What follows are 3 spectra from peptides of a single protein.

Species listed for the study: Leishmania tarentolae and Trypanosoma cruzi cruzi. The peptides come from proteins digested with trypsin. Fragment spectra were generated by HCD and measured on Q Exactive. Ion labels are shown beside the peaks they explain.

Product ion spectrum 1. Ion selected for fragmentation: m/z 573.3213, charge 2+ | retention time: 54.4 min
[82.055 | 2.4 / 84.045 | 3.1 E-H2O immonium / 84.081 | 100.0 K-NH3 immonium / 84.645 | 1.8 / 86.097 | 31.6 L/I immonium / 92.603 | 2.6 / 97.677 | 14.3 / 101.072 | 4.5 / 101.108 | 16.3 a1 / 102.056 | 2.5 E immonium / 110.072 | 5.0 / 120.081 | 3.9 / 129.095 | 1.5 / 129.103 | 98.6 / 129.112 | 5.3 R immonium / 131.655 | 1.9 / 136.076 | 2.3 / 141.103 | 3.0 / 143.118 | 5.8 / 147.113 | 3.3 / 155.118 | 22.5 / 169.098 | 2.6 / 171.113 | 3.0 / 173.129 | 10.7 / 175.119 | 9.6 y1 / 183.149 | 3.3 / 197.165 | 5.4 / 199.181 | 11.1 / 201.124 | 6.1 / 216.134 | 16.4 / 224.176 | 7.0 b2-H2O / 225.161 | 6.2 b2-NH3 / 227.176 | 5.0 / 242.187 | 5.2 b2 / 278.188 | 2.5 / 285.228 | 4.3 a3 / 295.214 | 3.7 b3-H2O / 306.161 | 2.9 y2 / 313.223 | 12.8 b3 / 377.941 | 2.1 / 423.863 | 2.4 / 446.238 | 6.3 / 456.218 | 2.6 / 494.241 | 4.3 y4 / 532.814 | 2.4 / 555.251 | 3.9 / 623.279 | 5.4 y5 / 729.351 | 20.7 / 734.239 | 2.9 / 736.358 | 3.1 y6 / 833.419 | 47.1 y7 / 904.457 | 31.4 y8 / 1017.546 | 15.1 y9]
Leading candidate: KLAPIETSMR (firm, 99%)

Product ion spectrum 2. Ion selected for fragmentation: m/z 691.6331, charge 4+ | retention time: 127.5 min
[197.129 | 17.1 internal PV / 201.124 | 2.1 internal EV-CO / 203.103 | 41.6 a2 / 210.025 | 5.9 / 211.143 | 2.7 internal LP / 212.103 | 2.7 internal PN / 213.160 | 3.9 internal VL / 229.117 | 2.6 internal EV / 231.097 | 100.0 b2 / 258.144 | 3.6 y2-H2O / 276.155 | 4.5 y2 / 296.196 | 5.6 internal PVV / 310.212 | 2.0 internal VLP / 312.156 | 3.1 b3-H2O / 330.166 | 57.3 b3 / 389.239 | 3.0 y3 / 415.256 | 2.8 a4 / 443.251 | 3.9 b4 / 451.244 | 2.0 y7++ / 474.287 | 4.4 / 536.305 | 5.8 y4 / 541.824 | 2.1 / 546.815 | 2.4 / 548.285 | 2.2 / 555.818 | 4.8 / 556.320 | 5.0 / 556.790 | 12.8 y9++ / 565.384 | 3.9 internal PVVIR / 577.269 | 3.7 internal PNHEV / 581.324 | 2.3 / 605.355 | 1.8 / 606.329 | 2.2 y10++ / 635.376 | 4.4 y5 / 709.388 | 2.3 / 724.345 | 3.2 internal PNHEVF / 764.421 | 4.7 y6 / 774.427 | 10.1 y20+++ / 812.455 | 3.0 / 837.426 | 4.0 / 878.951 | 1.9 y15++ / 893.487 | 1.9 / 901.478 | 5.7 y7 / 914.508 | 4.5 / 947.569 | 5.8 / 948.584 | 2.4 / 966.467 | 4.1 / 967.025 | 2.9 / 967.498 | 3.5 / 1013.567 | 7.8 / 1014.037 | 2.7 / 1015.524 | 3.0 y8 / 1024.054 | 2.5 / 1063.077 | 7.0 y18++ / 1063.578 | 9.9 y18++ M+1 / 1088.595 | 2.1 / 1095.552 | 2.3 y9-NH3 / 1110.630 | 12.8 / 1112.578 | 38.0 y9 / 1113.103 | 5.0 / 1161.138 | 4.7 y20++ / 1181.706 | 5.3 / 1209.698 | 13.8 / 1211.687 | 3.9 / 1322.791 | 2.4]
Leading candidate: TEVLPVVIRPPTSYVPNHEVFLEK (firm, 99%)

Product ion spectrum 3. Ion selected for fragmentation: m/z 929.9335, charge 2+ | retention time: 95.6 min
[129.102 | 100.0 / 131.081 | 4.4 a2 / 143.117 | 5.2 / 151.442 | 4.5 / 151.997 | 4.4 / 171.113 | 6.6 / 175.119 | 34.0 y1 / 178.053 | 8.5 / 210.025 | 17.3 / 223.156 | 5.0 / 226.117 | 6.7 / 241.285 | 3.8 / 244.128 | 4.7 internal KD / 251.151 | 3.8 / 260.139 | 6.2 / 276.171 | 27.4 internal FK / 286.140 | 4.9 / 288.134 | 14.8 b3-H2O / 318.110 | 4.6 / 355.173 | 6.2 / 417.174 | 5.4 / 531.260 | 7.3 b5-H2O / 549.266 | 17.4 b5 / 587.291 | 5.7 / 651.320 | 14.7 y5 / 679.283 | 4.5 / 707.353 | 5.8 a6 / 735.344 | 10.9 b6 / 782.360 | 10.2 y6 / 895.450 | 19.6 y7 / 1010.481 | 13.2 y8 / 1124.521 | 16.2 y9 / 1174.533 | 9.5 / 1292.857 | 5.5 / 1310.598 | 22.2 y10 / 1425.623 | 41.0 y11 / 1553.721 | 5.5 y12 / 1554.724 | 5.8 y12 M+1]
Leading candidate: GTFKDWNDLMTC(cam)SKR (firm, 99%)

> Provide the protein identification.
Small ribosomal subunit protein mS41 (LtaPh_3306500, A0A640KQY2, Leishmania tarentolae).

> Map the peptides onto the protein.
KLAPIETSMR (28-37), TEVLPVVIRPPTSYVPNHEVFLEK (38-61), GTFKDWNDLMTCSKR (75-89).

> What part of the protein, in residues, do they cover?
They cover 49 of 190 residues (26%).